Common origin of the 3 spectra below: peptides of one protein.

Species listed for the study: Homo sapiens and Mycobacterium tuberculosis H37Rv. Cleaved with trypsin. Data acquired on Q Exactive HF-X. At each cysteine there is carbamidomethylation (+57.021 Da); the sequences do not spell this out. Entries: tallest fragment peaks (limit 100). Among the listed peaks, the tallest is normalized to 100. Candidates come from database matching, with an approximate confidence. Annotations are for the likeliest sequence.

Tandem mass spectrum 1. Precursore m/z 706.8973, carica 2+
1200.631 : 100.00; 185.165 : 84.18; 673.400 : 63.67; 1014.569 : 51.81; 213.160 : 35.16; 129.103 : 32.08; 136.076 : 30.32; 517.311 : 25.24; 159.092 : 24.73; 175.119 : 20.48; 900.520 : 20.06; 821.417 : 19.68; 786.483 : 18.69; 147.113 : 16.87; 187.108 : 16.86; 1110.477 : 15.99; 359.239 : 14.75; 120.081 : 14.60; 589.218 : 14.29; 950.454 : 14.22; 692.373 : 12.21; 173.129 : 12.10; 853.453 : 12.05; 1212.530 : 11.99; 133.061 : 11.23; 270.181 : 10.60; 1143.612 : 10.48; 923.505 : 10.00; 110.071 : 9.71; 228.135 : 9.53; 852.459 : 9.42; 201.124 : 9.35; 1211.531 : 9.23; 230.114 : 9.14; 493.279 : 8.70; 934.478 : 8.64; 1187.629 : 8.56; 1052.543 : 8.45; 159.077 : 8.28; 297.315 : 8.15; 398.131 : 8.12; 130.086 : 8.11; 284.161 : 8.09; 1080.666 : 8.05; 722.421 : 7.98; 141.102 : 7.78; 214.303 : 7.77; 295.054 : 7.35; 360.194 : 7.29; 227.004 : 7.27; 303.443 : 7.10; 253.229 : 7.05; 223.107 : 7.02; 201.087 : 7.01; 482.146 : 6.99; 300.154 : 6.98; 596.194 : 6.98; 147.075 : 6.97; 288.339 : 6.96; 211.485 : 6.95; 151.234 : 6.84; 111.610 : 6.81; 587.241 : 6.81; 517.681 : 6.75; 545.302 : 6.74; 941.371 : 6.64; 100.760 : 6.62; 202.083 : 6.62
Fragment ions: y1 +R 175.12; y5 517.31; y7 +GV 673.40; y8 +L 786.48; y9 +N 900.52; y11 +GG 1014.57; y12 +E 1143.61; y13 +G 1200.63; b2 +VI 213.16; b3 +G 270.18; a2 185.17; internal-VT-CO 173.13; internal-VT 201.12; internal-NL 228.14; internal-IGE 300.15
Candidates: {"VIGEGGNLGVTALGR": "99%"}

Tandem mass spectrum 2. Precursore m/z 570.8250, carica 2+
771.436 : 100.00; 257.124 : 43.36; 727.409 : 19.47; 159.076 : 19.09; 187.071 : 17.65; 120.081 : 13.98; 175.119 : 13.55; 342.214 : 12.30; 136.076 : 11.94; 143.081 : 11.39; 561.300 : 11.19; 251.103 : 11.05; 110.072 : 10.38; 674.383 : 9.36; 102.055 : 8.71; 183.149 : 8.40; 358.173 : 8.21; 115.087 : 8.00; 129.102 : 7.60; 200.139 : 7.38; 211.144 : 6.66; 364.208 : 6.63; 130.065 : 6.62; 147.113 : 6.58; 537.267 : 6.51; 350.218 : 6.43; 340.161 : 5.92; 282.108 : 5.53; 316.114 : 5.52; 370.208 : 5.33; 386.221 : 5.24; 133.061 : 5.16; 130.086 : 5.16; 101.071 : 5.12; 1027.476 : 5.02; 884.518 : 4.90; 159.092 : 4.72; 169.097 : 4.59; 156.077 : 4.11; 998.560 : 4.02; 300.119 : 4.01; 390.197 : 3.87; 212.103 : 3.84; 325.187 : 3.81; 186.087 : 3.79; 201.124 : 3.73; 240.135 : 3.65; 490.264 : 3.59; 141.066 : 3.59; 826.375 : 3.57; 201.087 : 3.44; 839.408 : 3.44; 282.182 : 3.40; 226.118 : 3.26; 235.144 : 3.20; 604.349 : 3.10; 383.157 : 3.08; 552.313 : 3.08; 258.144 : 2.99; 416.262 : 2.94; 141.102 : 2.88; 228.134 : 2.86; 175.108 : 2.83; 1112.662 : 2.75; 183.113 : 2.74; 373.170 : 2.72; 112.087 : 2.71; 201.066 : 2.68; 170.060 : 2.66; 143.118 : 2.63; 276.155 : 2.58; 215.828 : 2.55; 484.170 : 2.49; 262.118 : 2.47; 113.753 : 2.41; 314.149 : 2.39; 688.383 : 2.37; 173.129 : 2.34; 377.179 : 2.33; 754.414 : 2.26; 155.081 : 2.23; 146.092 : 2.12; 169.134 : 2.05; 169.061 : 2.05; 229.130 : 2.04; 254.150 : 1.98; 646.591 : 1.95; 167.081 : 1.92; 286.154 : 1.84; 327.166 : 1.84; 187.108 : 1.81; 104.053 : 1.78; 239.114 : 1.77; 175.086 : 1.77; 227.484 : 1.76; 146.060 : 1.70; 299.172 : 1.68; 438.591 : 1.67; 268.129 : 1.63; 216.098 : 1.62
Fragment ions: y1 +R 175.12; y3 +SD 377.18; y4 +L 490.26; y5 +A 561.30; y6 +I 674.38; y7 +P 771.44; y7²⁺ 386.22; y8 +L 884.52; y9 +N 998.56; b2 +AA 143.08; b3 +N 257.12; b4 +L 370.21; y7-NH3 754.41; b3-H2O 239.11; a2 115.09; a3 229.13; a4 342.21; internal-PIA 282.18; internal-ANL 299.17; internal-NLP 325.19; imm(R-NH3) 112.09
Candidates: {"AANLPIALSDR": "99%"}

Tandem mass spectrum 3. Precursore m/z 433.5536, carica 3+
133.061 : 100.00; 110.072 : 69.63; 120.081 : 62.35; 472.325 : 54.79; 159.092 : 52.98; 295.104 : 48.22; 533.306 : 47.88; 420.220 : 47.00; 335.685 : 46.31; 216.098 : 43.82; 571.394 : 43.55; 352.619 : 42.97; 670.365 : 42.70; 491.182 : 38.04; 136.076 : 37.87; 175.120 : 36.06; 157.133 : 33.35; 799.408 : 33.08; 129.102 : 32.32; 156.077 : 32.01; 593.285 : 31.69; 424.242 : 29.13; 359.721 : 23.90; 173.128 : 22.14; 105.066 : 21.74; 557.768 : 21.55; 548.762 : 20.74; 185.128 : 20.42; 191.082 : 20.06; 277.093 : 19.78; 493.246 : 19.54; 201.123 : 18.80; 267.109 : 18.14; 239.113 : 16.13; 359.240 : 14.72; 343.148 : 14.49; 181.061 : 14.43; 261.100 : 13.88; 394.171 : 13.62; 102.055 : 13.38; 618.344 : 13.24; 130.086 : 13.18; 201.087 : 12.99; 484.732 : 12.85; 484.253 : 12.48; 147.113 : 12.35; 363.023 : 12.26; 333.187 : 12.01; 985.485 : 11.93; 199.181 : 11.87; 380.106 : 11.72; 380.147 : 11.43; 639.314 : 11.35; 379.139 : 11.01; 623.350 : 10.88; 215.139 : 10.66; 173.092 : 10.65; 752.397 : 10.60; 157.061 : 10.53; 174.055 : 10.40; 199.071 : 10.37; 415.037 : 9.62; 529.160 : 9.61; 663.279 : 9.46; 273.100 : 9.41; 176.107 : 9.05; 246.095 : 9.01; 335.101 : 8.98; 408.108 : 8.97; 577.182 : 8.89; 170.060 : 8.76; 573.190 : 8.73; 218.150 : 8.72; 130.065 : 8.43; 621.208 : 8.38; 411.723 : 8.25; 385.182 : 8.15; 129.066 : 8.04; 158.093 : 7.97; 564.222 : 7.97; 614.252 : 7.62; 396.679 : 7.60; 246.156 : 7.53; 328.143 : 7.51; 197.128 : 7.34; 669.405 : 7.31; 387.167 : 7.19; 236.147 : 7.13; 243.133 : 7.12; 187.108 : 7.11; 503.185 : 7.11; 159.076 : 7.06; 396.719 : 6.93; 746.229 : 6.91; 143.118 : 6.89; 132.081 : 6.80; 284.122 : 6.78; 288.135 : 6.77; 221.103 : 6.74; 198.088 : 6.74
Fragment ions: y1 +R 175.12; y3 +AS 333.19; y4 +S 420.22; y5 +L 533.31; y6 +H 670.37; y6²⁺ 335.69; y7 +E 799.41; y8 +W 985.49; y8²⁺ 493.25; y9²⁺ +E 557.77; y10²⁺ +A 593.29; b2 +IA 185.13; y1-NH3 158.09; y8-NH3²⁺ 484.73; y9-H2O²⁺ 548.76; a2 157.13; internal-AEW 387.17; imm(E) 102.06; imm(H) 110.07; imm(W) 159.09
Candidates: {"IAEWEHLSASR": "99%"}

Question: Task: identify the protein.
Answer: NAD-specific glutamate dehydrogenase (gdh, O53203, Mycobacterium tuberculosis).